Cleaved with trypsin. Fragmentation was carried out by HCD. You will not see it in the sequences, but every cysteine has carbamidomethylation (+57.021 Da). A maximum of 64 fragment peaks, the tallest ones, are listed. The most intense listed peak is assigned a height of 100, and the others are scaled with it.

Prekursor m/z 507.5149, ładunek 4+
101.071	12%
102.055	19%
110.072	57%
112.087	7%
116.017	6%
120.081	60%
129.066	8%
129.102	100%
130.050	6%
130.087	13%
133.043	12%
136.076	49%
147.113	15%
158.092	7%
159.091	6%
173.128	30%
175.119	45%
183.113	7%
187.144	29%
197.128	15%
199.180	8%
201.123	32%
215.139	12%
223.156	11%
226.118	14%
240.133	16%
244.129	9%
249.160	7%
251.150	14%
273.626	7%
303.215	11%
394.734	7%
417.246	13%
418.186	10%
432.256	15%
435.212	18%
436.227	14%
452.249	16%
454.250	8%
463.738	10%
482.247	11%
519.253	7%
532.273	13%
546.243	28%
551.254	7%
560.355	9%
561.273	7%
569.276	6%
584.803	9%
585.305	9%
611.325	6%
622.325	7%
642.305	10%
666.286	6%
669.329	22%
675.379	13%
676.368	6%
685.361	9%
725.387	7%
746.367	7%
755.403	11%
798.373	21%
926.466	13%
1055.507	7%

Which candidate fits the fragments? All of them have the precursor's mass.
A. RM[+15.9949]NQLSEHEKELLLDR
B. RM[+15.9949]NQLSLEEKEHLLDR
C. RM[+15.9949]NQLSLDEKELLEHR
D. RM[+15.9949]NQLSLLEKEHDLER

The answer is RM[+15.9949]NQLSLLEKEHDLER, option D. Per candidate, the matched b and y ions number 5 for A, 6 for B, 6 for C and 13 for D.

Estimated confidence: confident
Fragment assignments: 101.071 (imm. Q), 102.055 (imm. E), 110.072 (imm. H), 112.087 (imm. R-NH3), 158.092 (y1-NH3+), 175.119 (y1+), 273.626 (b4++), 417.246 (y3+), 418.186 (b3+), 463.738 (y7++), 482.247 (b4-CH4SO+), 519.253 (y8-H2O++), 532.273 (y4+), 546.243 (b4+), 584.803 (y9++), 585.305 (y9++ M+1), 642.305 (b5-NH3+), 669.329 (y5+), 746.367 (b6+), 798.373 (y6+), 926.466 (y7+), 1055.507 (y8+)